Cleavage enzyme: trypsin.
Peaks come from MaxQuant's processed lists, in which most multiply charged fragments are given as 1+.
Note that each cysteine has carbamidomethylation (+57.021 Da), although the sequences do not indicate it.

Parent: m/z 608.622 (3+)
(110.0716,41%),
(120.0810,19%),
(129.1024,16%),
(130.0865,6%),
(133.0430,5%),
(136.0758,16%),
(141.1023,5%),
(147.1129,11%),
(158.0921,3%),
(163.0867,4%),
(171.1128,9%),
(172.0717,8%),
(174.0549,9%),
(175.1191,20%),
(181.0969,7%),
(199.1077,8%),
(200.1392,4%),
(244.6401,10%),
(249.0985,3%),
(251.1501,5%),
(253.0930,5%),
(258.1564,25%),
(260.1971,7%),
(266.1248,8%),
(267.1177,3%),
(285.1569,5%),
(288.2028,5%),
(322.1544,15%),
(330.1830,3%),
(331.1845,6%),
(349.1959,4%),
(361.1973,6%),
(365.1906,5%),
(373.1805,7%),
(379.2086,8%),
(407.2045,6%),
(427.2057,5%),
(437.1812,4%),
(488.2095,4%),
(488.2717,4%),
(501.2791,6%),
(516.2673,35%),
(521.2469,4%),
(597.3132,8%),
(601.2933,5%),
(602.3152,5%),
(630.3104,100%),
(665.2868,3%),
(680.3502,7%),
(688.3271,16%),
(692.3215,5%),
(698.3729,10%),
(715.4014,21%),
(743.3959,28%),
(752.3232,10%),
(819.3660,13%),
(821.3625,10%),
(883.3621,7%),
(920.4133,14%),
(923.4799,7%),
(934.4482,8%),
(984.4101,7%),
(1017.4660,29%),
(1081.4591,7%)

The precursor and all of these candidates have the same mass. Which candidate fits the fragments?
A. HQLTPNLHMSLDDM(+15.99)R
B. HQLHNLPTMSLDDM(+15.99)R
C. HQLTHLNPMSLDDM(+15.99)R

Answer: B (HQLHNLPTMSLDDM(+15.99)R).

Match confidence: very strong, 99%
Marked peaks: 110.0716 (H immonium); 158.0921 (y1-NH3); 171.1128 (internal PT-CO); 175.1191 (y1); 181.0969 (internal PT-H2O); 199.1077 (internal PT); 249.0985 (b2-NH3); 251.1501 (internal LH); 258.1564 (y2-CH4SO); 266.1248 (b2); 322.1544 (y2); 361.1973 (b3-H2O); 365.1906 (internal LHN); 373.1805 (y3-CH4SO); 379.2086 (b3); 437.1812 (y3); 488.2095 (y4-CH4SO); 488.2717 (a4); 516.2673 (b4); 601.2933 (y5-CH4SO); 602.3152 (a5); 630.3104 (b5); 665.2868 (y5); 688.3271 (y6-CH4SO); 715.4014 (a6); 743.3959 (b6); 752.3232 (y6); 819.3660 (y7-CH4SO); 883.3621 (y7); 920.4133 (y8-CH4SO); 923.4799 (b8-H2O); 984.4101 (y8); 1017.4660 (y9-CH4SO); 1081.4591 (y9)